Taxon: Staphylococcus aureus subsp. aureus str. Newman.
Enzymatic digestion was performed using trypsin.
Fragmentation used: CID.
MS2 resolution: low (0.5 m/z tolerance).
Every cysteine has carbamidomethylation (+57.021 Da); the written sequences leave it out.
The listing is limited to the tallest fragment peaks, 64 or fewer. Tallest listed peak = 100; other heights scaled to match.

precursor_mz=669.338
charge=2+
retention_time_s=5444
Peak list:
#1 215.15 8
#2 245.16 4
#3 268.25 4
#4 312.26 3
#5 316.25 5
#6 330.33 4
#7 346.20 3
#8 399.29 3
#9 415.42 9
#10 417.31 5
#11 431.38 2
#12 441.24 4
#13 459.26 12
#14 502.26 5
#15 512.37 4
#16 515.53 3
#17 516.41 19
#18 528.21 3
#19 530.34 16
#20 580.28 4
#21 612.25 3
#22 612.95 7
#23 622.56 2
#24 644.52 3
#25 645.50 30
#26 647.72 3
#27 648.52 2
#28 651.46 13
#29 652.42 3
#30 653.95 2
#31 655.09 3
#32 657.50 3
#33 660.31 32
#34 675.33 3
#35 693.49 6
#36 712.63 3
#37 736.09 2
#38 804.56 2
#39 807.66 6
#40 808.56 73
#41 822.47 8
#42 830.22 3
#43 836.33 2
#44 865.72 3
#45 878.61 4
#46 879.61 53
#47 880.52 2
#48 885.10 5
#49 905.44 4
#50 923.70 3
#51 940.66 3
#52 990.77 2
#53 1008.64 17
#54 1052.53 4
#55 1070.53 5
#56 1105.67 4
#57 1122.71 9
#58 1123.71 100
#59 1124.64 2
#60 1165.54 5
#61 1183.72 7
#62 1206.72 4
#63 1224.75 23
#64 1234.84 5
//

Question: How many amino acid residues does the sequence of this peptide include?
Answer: Number of residues: 11.

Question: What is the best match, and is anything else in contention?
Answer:
#1 ITDEAYETFLK(+8), 99%

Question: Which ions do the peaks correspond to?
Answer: 215.15 b2, 268.25 y2, 312.26 b3-H2O, 330.33 b3, 415.42 y3, 431.38 a4, 441.24 b4-H2O, 459.26 b4, 512.37 b5-H2O, 516.41 y4, 530.34 b5, 612.95 y10^2+, 645.50 y5, 660.31 precursor-H2O^2+, 675.33 b6-H2O, 693.49 b6, 808.56 y6, 822.47 b7, 879.61 y7, 880.52 y7 isotope, 905.44 b8-H2O, 1008.64 y8, 1052.53 b9-H2O, 1070.53 b9, 1105.67 y9-H2O, 1123.71 y9, 1124.64 y9 isotope, 1183.72 b10, 1206.72 y10-H2O, 1224.75 y10

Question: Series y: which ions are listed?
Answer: y2, y3, y4, y5, y6, y7, y8, y9 and y10.

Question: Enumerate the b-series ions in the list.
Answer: b2, b3, b4, b5, b6, b7, b9 and b10.

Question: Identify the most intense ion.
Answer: What appears at m/z 1123.71 is y9, namely the last 9 residues (DEAYETFLK), charge 1+.